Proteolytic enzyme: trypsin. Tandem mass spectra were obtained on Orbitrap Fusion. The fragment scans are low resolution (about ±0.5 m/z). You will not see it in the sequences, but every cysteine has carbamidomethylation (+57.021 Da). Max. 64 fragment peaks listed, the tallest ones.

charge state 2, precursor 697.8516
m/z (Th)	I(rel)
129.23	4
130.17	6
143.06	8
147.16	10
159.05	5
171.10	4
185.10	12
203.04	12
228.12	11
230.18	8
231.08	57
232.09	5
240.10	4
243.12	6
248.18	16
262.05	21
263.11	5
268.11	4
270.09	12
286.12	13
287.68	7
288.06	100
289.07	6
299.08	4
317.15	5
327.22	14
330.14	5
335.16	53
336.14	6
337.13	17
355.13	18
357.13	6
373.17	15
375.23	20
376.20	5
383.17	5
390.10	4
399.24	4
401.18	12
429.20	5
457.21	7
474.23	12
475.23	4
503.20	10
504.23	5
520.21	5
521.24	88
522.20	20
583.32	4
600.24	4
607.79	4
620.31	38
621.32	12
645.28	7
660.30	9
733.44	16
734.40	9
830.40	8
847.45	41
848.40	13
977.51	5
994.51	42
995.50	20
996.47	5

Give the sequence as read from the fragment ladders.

Since the precursor at m/z 697.8516 has charge 2+, its neutral mass is 1393.689 Da.

y ions, from the C-terminus, starting at water plus a proton (19.018):
y1 147.16: +128.14 = K/Q
y2 248.18: +101.02 = T
y3 335.16: +86.98 = S
y4 521.24: +186.08 = W
y5 620.31: +99.07 = V
y6 733.44: +113.13 = L/I
y7 847.45: +114.01 = N
y8 994.51: +147.06 = F
Spacing between the final y ion and MH+: 400.19 = a gap that this step does not resolve

b series read N-terminus first; origin at a proton (1.007):
b2 231.08: +230.07 = a gap that could be D + D, or E + T, or M + V
b3 288.06: +56.98 = G
b4 401.18: +113.12 = L/I

Result: {230.07}GLFNLVWST(K/Q), incomplete where a mass is shown. Leu and Ile weigh the same, so both are written L.

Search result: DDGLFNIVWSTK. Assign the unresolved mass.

230.07 = DD (calculated 230.054)
The whole peptide comes to 1393.688 Da, against 1393.689 measured.

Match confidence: 99%
Fragment assignments: y1 147.16, immonium W 159.05, a2 203.04, y2-H2O 230.18, b2 231.08, y2 248.18, b3-H2O 270.09, b3 288.06, y3-H2O 317.15, y3 335.16, a4 373.17, b4-H2O 383.17, b4 401.18, y4-H2O 503.20, a5 520.21, y4 521.24, y4 iso1 522.20, y5 620.31, y5 iso1 621.32, b6-NH3 645.28, y6 733.44, y6 iso1 734.40, y7-NH3 830.40, y7 847.45, y7 iso1 848.40, y8-NH3 977.51, y8 994.51, y8 iso1 995.50